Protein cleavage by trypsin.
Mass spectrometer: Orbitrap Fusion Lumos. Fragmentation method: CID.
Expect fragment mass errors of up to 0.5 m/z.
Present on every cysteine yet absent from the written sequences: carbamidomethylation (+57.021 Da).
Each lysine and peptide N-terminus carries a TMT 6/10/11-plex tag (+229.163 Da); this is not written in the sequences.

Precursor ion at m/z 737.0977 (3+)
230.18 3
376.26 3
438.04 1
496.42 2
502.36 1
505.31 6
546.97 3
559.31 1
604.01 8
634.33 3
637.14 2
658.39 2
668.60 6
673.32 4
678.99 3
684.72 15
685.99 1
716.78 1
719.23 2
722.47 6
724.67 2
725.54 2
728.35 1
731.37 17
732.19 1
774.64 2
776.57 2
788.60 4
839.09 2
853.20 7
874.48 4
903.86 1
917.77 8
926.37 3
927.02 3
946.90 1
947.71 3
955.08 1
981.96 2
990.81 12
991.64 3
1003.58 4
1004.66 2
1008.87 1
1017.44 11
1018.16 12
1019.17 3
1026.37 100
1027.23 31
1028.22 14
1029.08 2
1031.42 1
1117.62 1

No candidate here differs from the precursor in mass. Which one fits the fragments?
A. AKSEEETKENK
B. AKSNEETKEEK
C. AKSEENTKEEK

Chosen: C (AKSEENTKEEK). Matches among the b and y ions: 11 for A, 14 for B and 20 for C.

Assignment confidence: 99%
Interpreted peaks: {"376.26": "y1", "505.31": "y2", "634.33": "y3", "546.97": "y5(2+)", "604.01": "y6(2+)", "668.60": "y7(2+)", "776.57": "y9(2+)", "874.48": "b4", "1003.58": "b5", "1117.62": "b6", "788.60": "b8(2+)", "853.20": "b9(2+)", "917.77": "b10(2+)", "731.37": "prec-18(3+)", "1004.66": "b5 iso1"}